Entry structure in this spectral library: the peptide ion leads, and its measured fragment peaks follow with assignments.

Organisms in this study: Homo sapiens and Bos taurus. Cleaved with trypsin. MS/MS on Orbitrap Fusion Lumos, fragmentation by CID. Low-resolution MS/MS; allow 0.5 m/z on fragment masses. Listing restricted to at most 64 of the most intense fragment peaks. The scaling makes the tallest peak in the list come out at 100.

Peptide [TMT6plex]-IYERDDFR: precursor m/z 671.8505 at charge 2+
pk 230.2 2
pk 301.2 2
pk 305.2 2 <y2-NH3>
pk 322.2 57 <y2>
pk 323.2 6
pk 414.3 2
pk 437.2 9 <y3>
pk 490.9 2
pk 556.3 3
pk 580.7 2
pk 581.1 3
pk 584.8 4
pk 593.8 10
pk 594.3 10
pk 594.9 4
pk 595.4 4
pk 604.5 12
pk 605.1 2
pk 635.4 4 <b3>
pk 637.0 3
pk 639.3 2
pk 641.8 9
pk 642.3 6
pk 642.8 3
pk 643.2 3
pk 650.8 2
pk 651.4 3
pk 653.9 2
pk 662.9 18 <precursor-H2O 2+>
pk 663.3 14
pk 663.9 5
pk 666.2 2
pk 708.4 2 <y5>
pk 726.4 2
pk 726.9 2
pk 733.5 3
pk 734.0 2
pk 791.4 2 <b4>
pk 800.5 3
pk 800.9 4
pk 844.1 2
pk 856.9 3
pk 892.0 3
pk 892.5 4
pk 892.9 2
pk 897.5 3
pk 898.0 2
pk 906.0 4
pk 906.5 18 <b5>
pk 906.9 3
pk 907.5 5
pk 928.0 2
pk 928.5 3
pk 929.0 6
pk 929.5 9
pk 930.0 6
pk 930.5 6
pk 1003.5 3 <b6-H2O>
pk 1004.5 4 <b6-NH3>
pk 1020.5 4
pk 1021.5 100 <b6>
pk 1022.5 33 <b6 M+1>
pk 1023.5 6
pk 1168.6 2 <b7>
Match probability: 0.95

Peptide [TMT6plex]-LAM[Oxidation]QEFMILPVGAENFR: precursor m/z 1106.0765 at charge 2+
pk 343.3 2 <b1>
pk 414.4 2 <b2>
pk 436.4 2
pk 570.5 2
pk 693.5 4 <y6>
pk 754.6 3
pk 818.5 3 <b5>
pk 872.6 2
pk 876.0 2
pk 876.4 2
pk 889.6 26 <y8>
pk 890.6 13 <y8 M+1>
pk 891.6 4
pk 901.6 3
pk 965.6 3 <b6>
pk 966.7 2 <b6 M+1>
pk 1002.7 12 <y9>
pk 1003.6 7 <y9 M+1>
pk 1004.6 3
pk 1031.7 2
pk 1032.6 5
pk 1033.6 2
pk 1065.6 2
pk 1066.2 4
pk 1066.7 3
pk 1074.2 52
pk 1074.6 100
pk 1075.1 60
pk 1075.6 19
pk 1076.1 3
pk 1086.7 6
pk 1087.1 5
pk 1087.6 3
pk 1115.7 4 <y10>
pk 1116.7 3 <y10 M+1>
pk 1145.7 7
pk 1146.7 5
pk 1147.7 2
pk 1166.6 3
pk 1167.7 2
pk 1209.7 7 <b8>
pk 1210.6 6 <b8 M+1>
pk 1211.4 2
pk 1211.8 2
pk 1215.8 3
pk 1240.2 3
pk 1240.8 2
pk 1246.7 4 <y11>
pk 1247.7 3 <y11 M+1>
pk 1248.6 2
pk 1258.7 8
pk 1259.7 7
pk 1260.7 3
pk 1322.7 10 <b9>
pk 1323.7 8 <b9 M+1>
pk 1324.7 3
pk 1393.7 5 <y12>
pk 1394.8 5 <y12 M+1>
pk 1395.7 2
pk 1522.8 1
pk 1523.7 2
pk 1651.8 2
pk 1734.8 2
pk 1805.8 2
Match probability: 0.99

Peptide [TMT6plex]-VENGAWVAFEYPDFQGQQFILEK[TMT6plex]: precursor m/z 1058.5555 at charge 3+
pk 376.3 16 <y1>
pk 505.4 17 <y2>
pk 530.4 12
pk 602.7 15
pk 617.4 11
pk 618.5 25 <y3>
pk 653.4 31
pk 667.0 18 <b10 2+>
pk 700.5 16 <b5>
pk 731.6 12 <y4>
pk 840.2 89 <y12 2+>
pk 841.2 27
pk 878.6 14 <y5>
pk 880.6 11
pk 886.5 16 <b6>
pk 887.5 10 <b6 M+1>
pk 897.9 10
pk 921.7 53 <y13 2+>
pk 922.6 18
pk 966.1 64
pk 971.7 12
pk 985.5 48 <b7>
pk 986.6 32 <b7 M+1>
pk 987.6 11
pk 992.8 10
pk 1006.7 18 <y6>
pk 1014.6 10
pk 1019.2 100
pk 1020.2 26
pk 1025.8 21
pk 1026.8 12
pk 1030.6 20
pk 1040.5 18
pk 1130.9 11
pk 1139.7 13 <b18-H2O 2+>
pk 1143.7 13
pk 1148.4 14
pk 1149.4 13
pk 1158.9 31
pk 1159.8 14
pk 1174.8 12
pk 1175.7 12
pk 1187.5 11
pk 1191.7 31 <y8>
pk 1192.8 21 <y8 M+1>
pk 1193.8 13
pk 1203.7 15 <b9>
pk 1204.7 17
pk 1205.8 14
pk 1210.0 12
pk 1214.7 11
pk 1222.4 22 <b19 2+>
pk 1223.2 12
pk 1269.9 12
pk 1271.0 12
pk 1279.8 13
pk 1332.7 32 <b10>
pk 1333.7 28 <b10 M+1>
pk 1334.7 14
pk 1495.7 44 <b11>
pk 1496.7 43 <b11 M+1>
pk 1497.7 19
pk 1678.9 18 <y12>
pk 1679.8 15 <y12 M+1>
Match probability: 0.90

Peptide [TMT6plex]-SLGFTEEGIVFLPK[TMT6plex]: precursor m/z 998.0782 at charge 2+
pk 376.4 19 <y1>
pk 473.5 100 <y2>
pk 474.5 17 <y2 M+1>
pk 549.5 13
pk 586.5 20 <y3>
pk 733.6 29 <y4>
pk 735.5 15 <b5>
pk 832.5 16
pk 832.8 18 <y5>
pk 833.6 15
pk 864.5 24 <b6>
pk 932.0 19
pk 932.6 31
pk 965.7 16
pk 972.7 15
pk 973.2 26
pk 973.6 28
pk 975.5 19 <b7-H2O>
pk 976.1 17
pk 979.5 16
pk 1020.6 14
pk 1021.1 16
pk 1032.6 16 <b8-H2O>
pk 1050.7 32 <b8>
pk 1051.6 23 <b8 M+1>
pk 1054.6 16
pk 1056.7 15
pk 1063.8 13
pk 1068.7 17
pk 1077.3 14
pk 1085.5 16
pk 1087.6 15
pk 1092.6 15
pk 1103.6 15
pk 1104.9 16
pk 1105.5 15
pk 1106.7 15
pk 1114.6 24
pk 1115.0 37
pk 1115.5 14
pk 1122.2 13
pk 1130.6 14
pk 1131.7 17 <y8>
pk 1132.6 53
pk 1133.0 25
pk 1133.4 17
pk 1135.7 17
pk 1140.7 15
pk 1141.2 16
pk 1153.8 15
pk 1154.4 25
pk 1154.9 20
pk 1163.7 56 <b9>
pk 1164.6 32 <b9 M+1>
pk 1165.7 16
pk 1248.7 18
pk 1249.2 17
pk 1262.7 46 <b10>
pk 1263.7 26 <b10 M+1>
pk 1409.7 48 <b11>
pk 1410.7 29 <b11 M+1>
pk 1446.8 18
pk 1522.8 57 <b12>
pk 1523.8 38 <b12 M+1>
Match probability: 0.99

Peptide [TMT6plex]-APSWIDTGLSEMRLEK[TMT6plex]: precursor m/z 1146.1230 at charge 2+
pk 376.3 5 <y1>
pk 599.3 4
pk 643.4 5 <a4>
pk 671.5 10 <b4>
pk 696.9 16 <y10 2+>
pk 697.4 15
pk 697.9 5
pk 784.5 9 <b5>
pk 785.5 5 <b5 M+1>
pk 899.5 100 <b6>
pk 900.5 52 <b6 M+1>
pk 901.5 11
pk 905.6 26 <y5>
pk 906.6 12 <y5 M+1>
pk 907.5 4
pk 958.5 7 <b15 2+>
pk 959.0 16
pk 959.5 5
pk 968.1 6
pk 987.5 7
pk 996.0 34 <y15 2+>
pk 996.5 48
pk 997.0 26
pk 997.5 7
pk 1000.6 4 <b7>
pk 1017.5 6 <y6-NH3>
pk 1059.6 5
pk 1067.5 7
pk 1068.1 9
pk 1068.6 10
pk 1069.1 7
pk 1116.2 7
pk 1116.6 10
pk 1117.0 5
pk 1119.6 5
pk 1120.5 5
pk 1121.6 7 <y7>
pk 1122.6 5 <y7 M+1>
pk 1124.1 5
pk 1124.6 4
pk 1125.0 6
pk 1125.6 4
pk 1128.6 5
pk 1129.1 5
pk 1129.6 5
pk 1137.6 7
pk 1291.7 6 <y9>
pk 1292.7 5 <y9 M+1>
pk 1376.7 4
pk 1386.7 8 <b11>
pk 1387.7 8 <b11 M+1>
pk 1392.8 92 <y10>
pk 1393.8 77 <y10 M+1>
pk 1394.7 29
pk 1395.7 5
pk 1507.7 9 <y11>
pk 1508.8 11
pk 1620.8 5 <y12>
pk 1621.9 5 <y12 M+1>
pk 1916.9 4
pk 1990.9 12 <y15>
pk 1991.9 17 <y15 M+1>
pk 1992.9 7
pk 1993.2 4
Match probability: 0.99